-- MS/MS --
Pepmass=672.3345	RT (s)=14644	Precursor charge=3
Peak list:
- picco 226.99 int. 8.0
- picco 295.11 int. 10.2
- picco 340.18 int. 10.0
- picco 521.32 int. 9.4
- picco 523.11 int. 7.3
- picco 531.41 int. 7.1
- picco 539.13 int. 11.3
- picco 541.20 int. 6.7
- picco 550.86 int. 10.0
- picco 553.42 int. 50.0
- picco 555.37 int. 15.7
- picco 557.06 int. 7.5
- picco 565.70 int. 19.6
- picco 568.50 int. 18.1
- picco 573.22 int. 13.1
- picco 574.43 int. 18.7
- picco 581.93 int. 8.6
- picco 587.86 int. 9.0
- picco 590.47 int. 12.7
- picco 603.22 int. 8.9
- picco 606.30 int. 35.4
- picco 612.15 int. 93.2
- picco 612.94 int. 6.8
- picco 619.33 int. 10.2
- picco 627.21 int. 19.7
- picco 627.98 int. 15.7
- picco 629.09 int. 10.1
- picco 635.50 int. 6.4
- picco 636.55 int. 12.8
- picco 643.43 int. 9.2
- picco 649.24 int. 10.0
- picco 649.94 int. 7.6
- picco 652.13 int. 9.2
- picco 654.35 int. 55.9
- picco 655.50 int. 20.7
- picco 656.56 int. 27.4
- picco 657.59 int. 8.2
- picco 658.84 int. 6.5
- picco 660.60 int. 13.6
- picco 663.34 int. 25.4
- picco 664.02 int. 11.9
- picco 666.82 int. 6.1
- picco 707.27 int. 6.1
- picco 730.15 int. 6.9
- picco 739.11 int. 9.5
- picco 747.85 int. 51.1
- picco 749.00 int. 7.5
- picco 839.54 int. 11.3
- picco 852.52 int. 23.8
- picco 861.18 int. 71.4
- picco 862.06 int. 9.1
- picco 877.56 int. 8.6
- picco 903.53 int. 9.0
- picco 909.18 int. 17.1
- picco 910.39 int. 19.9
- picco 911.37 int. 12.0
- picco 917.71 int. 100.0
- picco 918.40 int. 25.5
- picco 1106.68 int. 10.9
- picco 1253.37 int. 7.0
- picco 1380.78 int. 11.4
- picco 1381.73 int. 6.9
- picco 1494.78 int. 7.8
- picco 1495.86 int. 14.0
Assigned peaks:
295.11 y2
521.32 y4
553.42 b8^2+
627.21 b9^2+
635.50 y5
739.11 b11-H2O^2+
747.85 b11^2+
861.18 b13^2+
910.39 y7
911.37 y7 13C
917.71 b14^2+
1380.78 b10
1381.73 b10 13C
1494.78 b11
Top hit: (+229.16)-LDVATDNFFQNPELY
Est. probability: 85%
Molecular formula: C90[13C]4H136N19[15N]O29
Monoisotopic mass: 2013.9887 Da
Precursor mass error: -3.5 ppm
Matched intensity: 34%
Bond coverage: 6 of 14
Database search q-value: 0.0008
Neutral mass: 2013.982 Da
Peptide ends: one end was not made by the enzyme

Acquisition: Organism of origin: Rattus norvegicus. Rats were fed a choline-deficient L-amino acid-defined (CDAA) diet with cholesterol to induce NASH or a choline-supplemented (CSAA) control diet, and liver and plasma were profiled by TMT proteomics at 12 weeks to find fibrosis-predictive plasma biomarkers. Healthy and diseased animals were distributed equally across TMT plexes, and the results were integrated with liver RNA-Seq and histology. Sample details: strain: Han Wistar (RjHan:WI); time: 12 weeks on diet; diet: CDAA and CSAA animals mixed in one TMT plex. Digestion protease: trypsin. Spectra from Orbitrap Fusion Lumos, fragmentation method CID. Fragment m/z values are accurate only to about 0.5.